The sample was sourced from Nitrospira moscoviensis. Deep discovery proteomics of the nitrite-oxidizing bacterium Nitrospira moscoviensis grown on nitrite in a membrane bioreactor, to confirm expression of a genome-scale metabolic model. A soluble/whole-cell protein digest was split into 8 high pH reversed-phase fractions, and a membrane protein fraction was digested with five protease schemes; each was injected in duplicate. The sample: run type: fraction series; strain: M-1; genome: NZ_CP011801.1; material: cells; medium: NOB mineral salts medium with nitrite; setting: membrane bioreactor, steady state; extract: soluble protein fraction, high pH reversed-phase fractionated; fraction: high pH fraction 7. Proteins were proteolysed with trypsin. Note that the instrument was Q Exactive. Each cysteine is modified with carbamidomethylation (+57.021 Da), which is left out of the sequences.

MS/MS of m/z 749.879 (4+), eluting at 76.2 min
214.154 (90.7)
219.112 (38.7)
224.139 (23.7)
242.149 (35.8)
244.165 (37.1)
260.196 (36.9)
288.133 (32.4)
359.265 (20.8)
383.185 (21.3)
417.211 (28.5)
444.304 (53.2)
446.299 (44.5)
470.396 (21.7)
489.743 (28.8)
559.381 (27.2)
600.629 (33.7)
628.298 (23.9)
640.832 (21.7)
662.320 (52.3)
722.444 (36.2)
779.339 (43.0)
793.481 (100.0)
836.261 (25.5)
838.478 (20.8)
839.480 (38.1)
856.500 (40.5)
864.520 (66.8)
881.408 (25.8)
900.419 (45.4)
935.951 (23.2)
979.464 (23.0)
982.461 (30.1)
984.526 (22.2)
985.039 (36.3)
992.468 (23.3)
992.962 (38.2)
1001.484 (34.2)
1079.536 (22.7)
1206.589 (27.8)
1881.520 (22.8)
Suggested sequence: QIFGAEHVNVQPHSGSQANMAAYLSVLK
Confidence in the match: 0.90
Modified residues: none
Chemical formula: C132H206N38O40S
Intensity explained: 53%
Cleavages seen: 9 of 27
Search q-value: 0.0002
Taxon: Nitrospira moscoviensis
Neutral mass: 2995.487 Da
Order not shown by the fragments: Q1-I2, F3-N19, L27-K28
What each peak is:
214.154,a_2
224.139,b_2-H2O
242.149,b_2
260.196,y_2
359.265,y_3
383.185,b_7-H2O 2+
446.299,y_4
489.743,b_9-H2O 2+
559.381,y_5
722.444,y_6
793.481,y_7
864.520,y_8
900.419,b_17-NH3 2+
935.951,b_18-NH3 2+
979.464,b_9-NH3
992.468,b_19-H2O 2+
992.962,b_19-NH3 2+
1001.484,b_19 2+
1206.589,b_11-NH3